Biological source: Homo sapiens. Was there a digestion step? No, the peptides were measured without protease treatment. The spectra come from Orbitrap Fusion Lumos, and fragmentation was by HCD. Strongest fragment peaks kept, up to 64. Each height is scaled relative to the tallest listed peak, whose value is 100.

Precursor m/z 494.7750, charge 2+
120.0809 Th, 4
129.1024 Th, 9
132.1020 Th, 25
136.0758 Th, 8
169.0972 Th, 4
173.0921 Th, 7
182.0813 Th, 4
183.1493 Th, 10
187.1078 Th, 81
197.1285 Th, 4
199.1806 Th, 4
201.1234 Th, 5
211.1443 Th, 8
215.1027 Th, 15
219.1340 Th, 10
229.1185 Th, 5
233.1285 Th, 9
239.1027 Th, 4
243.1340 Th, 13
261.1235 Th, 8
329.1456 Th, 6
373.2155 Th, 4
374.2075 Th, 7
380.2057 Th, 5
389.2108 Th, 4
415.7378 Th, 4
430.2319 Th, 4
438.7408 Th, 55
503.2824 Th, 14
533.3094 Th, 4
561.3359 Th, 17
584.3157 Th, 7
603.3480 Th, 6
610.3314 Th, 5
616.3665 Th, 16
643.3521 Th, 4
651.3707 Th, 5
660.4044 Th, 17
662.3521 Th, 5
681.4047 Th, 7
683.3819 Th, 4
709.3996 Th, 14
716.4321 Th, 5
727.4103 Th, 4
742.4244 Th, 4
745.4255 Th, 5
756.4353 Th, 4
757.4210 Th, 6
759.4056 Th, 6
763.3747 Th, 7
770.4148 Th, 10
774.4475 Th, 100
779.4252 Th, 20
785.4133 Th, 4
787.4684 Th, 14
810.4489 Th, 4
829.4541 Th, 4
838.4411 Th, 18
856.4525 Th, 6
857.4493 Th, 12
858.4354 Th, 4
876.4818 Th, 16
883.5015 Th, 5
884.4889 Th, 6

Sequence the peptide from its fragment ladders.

The precursor is at m/z 494.7750, its charge is 2+, and its neutral mass is 987.535 Da.

From a start of water plus a proton (19.018), the y ions read from the C-terminal end:
y1 132.1020: +113.0842 = L/I
y2 219.1340: +87.0320 = S
y? 561.3359: +342.2019 = a stretch that the mass alone does not identify
y? 660.4044: +99.0685 = V
y? 774.4475: +114.0431 = N
Taking the last y ion from MH+ leaves 214.10 = a gap (could be D + V, in either order)

For the b series, read from the N-terminus and start from a proton (1.007):
b2 215.1027: +214.0954 = a gap (could be D + V, in either order)
b3 329.1456: +114.0429 = N
b5 584.3157: +255.1701 = a gap (could be R + V, in either order)
b6 683.3819: +99.0662 = V
b7 770.4148: +87.0329 = S
b8 857.4493: +87.0345 = S
The whole peptide (MH+ - H2O) lies 113.08 above the last b ion, matching L/I

b 584.3157 plus y 561.3359 differs from the neutral mass plus two protons by 156.10 = R

So far the sequence reads [214.0954]NVRVSSL, with masses in place of the unread parts. Mass does not tell L from I, so L stands for either.

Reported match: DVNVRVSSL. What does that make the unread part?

- DV: calculated 214.095, observed 214.0954
Its calculated mass is 987.535 Da, and the precursor gives 987.535.

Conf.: high
Peaks accounted for:
132.10  y(1)
219.13  y(2)
561.34  y(5)
660.40  y(6)
774.45  y(7)
215.10  b(2)
329.15  b(3)
584.32  b(5)
683.38  b(6)
770.41  b(7)
857.45  b(8)
201.12  y(2)-H2O
756.44  y(7)-H2O
757.42  y(7)-NH3
187.11  a(2)
742.42  a(7)
829.45  a(8)
Likely co-fragmented peptide: EAAIRSVEL, 2+, precursor 494.28. Ions: y(5) 603.35, y(6) 716.43, b(7) 727.41, y(7) 787.47, b(8) 856.45